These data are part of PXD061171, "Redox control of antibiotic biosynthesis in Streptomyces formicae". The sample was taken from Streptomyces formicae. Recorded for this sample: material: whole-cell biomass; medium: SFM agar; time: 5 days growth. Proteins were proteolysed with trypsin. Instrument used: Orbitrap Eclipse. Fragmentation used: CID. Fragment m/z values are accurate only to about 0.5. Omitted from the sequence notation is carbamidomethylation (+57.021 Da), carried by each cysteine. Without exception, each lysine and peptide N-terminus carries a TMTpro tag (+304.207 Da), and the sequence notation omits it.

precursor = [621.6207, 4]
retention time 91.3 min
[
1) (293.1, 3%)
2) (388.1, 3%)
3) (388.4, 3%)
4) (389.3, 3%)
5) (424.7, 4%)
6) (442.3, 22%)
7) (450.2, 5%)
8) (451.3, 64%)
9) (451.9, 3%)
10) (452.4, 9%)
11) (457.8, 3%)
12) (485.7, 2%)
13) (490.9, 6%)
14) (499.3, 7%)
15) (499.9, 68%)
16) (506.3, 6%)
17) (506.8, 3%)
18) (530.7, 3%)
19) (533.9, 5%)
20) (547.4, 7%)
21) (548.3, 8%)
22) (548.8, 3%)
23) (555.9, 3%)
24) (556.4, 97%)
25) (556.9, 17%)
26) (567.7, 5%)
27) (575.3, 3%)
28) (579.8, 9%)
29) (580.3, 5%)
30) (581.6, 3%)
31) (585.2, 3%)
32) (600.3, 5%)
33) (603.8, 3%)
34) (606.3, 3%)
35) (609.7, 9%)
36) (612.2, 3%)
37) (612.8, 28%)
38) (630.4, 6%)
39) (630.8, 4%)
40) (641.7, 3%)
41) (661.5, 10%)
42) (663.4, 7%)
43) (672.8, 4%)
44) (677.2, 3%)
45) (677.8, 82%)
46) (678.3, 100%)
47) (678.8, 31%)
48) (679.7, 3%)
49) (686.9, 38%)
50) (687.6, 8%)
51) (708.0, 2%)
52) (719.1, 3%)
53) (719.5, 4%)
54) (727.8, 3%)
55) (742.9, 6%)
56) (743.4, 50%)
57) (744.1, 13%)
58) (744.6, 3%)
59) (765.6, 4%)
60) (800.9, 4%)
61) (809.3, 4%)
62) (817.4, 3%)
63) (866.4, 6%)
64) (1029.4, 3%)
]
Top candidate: DVVFTYETILDKK
Confidence in the match: very strong, 99%
Modifications: only the fixed ones
Chemical formula: C97[13C]21H190N18[15N]6O32
Error: +1.3 ppm
Cleavages seen: 7 of 12
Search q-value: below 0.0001
Protein's organism: Streptomyces formicae
Peak assignments:
[
1) (293.1, 3%) [n/a]
2) (388.1, 3%) [n/a]
3) (388.4, 3%) [n/a]
4) (389.3, 3%) [n/a]
5) (424.7, 4%) [n/a]
6) (442.3, 22%) [y2++]
7) (450.2, 5%) [n/a]
8) (451.3, 64%) [y1]
9) (451.9, 3%) [n/a]
10) (452.4, 9%) [n/a]
11) (457.8, 3%) [n/a]
12) (485.7, 2%) [n/a]
13) (490.9, 6%) [n/a]
14) (499.3, 7%) [n/a]
15) (499.9, 68%) [y3++]
16) (506.3, 6%) [n/a]
17) (506.8, 3%) [n/a]
18) (530.7, 3%) [n/a]
19) (533.9, 5%) [n/a]
20) (547.4, 7%) [n/a]
21) (548.3, 8%) [n/a]
22) (548.8, 3%) [n/a]
23) (555.9, 3%) [n/a]
24) (556.4, 97%) [y4++]
25) (556.9, 17%) [n/a]
26) (567.7, 5%) [n/a]
27) (575.3, 3%) [n/a]
28) (579.8, 9%) [b7++]
29) (580.3, 5%) [n/a]
30) (581.6, 3%) [n/a]
31) (585.2, 3%) [n/a]
32) (600.3, 5%) [n/a]
33) (603.8, 3%) [n/a]
34) (606.3, 3%) [n/a]
35) (609.7, 9%) [n/a]
36) (612.2, 3%) [n/a]
37) (612.8, 28%) [y5++]
38) (630.4, 6%) [n/a]
39) (630.8, 4%) [n/a]
40) (641.7, 3%) [n/a]
41) (661.5, 10%) [n/a]
42) (663.4, 7%) [y6++]
43) (672.8, 4%) [n/a]
44) (677.2, 3%) [n/a]
45) (677.8, 82%) [b9-H2O++]
46) (678.3, 100%) [n/a]
47) (678.8, 31%) [n/a]
48) (679.7, 3%) [n/a]
49) (686.9, 38%) [b9++]
50) (687.6, 8%) [n/a]
51) (708.0, 2%) [n/a]
52) (719.1, 3%) [n/a]
53) (719.5, 4%) [n/a]
54) (727.8, 3%) [n/a]
55) (742.9, 6%) [n/a]
56) (743.4, 50%) [b10++]
57) (744.1, 13%) [n/a]
58) (744.6, 3%) [n/a]
59) (765.6, 4%) [b4]
60) (800.9, 4%) [n/a]
61) (809.3, 4%) [n/a]
62) (817.4, 3%) [n/a]
63) (866.4, 6%) [n/a]
64) (1029.4, 3%) [n/a]
]